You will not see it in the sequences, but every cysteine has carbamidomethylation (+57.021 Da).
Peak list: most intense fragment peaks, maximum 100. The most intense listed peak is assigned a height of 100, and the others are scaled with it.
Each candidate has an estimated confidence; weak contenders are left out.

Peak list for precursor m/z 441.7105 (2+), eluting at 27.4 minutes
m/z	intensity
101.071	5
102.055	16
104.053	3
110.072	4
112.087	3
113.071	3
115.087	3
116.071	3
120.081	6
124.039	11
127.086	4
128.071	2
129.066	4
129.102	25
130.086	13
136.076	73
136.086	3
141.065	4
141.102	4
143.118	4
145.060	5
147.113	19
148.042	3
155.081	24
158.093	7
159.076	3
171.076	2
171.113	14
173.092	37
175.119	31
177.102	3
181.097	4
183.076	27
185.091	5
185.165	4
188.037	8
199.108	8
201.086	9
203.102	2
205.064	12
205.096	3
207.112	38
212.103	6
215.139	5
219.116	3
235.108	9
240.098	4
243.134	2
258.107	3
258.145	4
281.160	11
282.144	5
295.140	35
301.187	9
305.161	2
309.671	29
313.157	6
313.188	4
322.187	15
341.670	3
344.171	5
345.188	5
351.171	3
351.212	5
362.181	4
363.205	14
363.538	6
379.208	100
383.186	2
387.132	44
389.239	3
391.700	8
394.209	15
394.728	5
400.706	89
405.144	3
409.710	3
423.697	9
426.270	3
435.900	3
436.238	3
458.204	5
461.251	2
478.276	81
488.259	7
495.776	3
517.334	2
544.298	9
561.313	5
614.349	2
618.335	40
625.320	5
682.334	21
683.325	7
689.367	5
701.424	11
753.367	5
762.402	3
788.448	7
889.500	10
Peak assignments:
y1+ +R 175.119
y2+ +F 322.187
y3+ +G 379.208
y4+ +V 478.276
y5+ +M(+15.99) 625.320
y5++ 313.157
y6+ +G 682.334
y6++ 341.670
y7+ +A 753.367
b2+ +EA 201.086
b3+ +G 258.107
b4+ +M(+15.99) 405.144
y1-NH3+ 158.093
y2-NH3+ 305.161
y3-NH3+ 362.181
y4-NH3+ 461.251
y5-CH4SO+ 561.313
y5-CH4SO++ 281.160
y6-CH4SO+ 618.335
y6-CH4SO++ 309.671
y7-CH4SO+ 689.367
b2-H2O+ 183.076
b3-H2O+ 240.098
b4-H2O+ 387.132
a1+ 102.055
a2+ 173.092
p-CH4SO++ 409.710
immonium M 104.053
immonium R-NH3 112.087
immonium F 120.081
Proposed sequence: EAGM(+15.99)VGFR (near certain, 99%)
Elemental formula: C37H59N11O12S
Monoisotopic mass: 881.4065 Da
Precursor error: -0.1 ppm
Backbone bonds with an ion: 7 of 7
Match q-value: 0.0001
Measured neutral mass: 881.406 Da
Probably mixed in: YAPTTSPSKIEK (3+, m/z 441.24): y1+ 147.113, b2+ 235.108, y3+ 389.239, y4+ 517.334, y7+ 788.448, y8+ 889.500

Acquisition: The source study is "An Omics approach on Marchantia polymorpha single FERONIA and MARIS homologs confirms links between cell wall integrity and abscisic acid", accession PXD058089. Species: Marchantia polymorpha. The sample: run type: fraction series; material: thallus with rhizoids; pooled conditions: Tak-1, Tak-2, Mpfer-1, Mpmri-1; extract: strong cation exchange fractionation; fraction: SCX fraction 7. Digestion enzyme: trypsin. Data were collected with HCD fragmentation on Q Exactive Plus.